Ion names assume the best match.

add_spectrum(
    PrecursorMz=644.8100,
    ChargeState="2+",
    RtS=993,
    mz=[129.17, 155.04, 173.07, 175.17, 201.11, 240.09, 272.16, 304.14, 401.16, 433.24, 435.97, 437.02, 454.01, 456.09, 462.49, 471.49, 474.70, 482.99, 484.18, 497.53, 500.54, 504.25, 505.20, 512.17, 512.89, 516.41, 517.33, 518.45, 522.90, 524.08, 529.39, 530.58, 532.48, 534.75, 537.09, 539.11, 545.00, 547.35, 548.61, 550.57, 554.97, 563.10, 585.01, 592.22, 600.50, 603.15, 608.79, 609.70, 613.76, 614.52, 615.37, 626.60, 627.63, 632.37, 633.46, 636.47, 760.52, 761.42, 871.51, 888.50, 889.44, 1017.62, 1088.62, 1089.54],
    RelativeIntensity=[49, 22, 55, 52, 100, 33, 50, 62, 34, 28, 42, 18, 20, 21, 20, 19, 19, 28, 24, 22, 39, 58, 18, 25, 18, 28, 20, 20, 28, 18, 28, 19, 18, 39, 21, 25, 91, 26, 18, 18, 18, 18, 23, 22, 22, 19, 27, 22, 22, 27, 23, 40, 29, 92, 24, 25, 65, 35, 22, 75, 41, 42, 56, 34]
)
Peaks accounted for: a2 = 173.07, y1 = 175.17, b2 = 201.11, y2 = 272.16, b4 = 462.49, y4 = 497.53, y9 2+ = 545.00, b8-H2O = 871.51, b9 = 1017.62, y9 = 1088.62, y9 13C = 1089.54
Best hit: ISC(cam)TC(cam)GLPQPR
Probability correct: 95%
Lower-ranked matches: none
Elemental formula: C52H89N17O17S2
Theoretical neutral mass: 1287.6064 Da
Precursor mass error: -0.7 ppm
Intensity explained: 26%
Backbone bonds with an ion: 5 of 10
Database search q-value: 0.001
Organism: Mus musculus
Precursor neutral mass: 1287.605 Da

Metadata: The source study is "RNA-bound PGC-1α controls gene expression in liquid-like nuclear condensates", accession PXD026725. Taxon: Mus musculus. Proteolysis was carried out with trypsin. Fragments were measured at unit resolution, so match them within 0.5 m/z.